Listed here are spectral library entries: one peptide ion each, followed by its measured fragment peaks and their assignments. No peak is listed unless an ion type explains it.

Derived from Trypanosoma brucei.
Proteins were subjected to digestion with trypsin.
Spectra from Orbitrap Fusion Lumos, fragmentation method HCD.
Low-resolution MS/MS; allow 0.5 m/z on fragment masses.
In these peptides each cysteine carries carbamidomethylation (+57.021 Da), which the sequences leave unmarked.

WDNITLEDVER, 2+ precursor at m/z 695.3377
302.4   4051 = b(2), 399.4   3160 = b(3)-NH3,
403.4   3233 = y(3), 416.4   3783 = b(3),
501.4   2810 = a(4) or y(4)-NH3, 518.4   3083 = y(4),
529.4   2749 = b(4), 647.4   3668 = y(5),
760.5   4166 = y(6), 861.6   10000 = y(7),
862.5   3626 = y(7)+i, 1088.7   3102 = y(9),
1203.7   2635 = y(10)
Chance of being right: 0.99